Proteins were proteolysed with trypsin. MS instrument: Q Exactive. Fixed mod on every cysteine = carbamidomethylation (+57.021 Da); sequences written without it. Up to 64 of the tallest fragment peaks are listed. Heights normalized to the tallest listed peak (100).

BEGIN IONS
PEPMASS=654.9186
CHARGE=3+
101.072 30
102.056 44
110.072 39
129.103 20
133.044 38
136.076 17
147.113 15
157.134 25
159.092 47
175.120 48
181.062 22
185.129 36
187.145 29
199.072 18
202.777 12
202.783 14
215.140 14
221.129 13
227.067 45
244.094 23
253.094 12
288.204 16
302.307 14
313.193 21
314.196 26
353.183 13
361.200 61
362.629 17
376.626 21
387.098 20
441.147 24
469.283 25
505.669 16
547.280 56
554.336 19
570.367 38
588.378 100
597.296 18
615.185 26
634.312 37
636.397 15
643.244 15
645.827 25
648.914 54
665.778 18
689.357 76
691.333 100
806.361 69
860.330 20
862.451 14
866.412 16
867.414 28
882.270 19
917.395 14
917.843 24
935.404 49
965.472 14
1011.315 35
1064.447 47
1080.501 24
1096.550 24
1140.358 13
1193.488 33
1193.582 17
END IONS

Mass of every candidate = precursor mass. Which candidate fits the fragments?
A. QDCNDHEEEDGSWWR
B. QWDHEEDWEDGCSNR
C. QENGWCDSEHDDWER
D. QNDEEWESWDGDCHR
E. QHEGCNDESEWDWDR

QDCNDHEEEDGSWWR (A).

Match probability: 99%
Peak identities: 175.12 [y1] | 361.20 [y2] | 547.28 [y3] | 634.31 [y4] | 691.33 [y5] | 806.36 [y6] | 935.40 [y7] | 1064.45 [y8] | 1193.49 [y9] | 665.78 [y10++] | 860.33 [y13++] | 917.84 [y14++] | 244.09 [b2] | 917.40 [y7-H2O] | 227.07 [b2-NH3] | 387.10 [b3-NH3] | 615.19 [b5-H2O] | 376.63 [b6-H2O++] | 882.27 [b7-NH3] | 441.15 [b7-H2O++] | 1011.32 [b8-NH3] | 505.67 [b8-H2O++] | 1140.36 [b9-NH3] | 101.07 [a1] | 648.91 [precursor-H2O+++] | 253.09 [DH internal] | 102.06 [imm. E] | 110.07 [imm. H] | 133.04 [imm. C(cam)] | 159.09 [imm. W]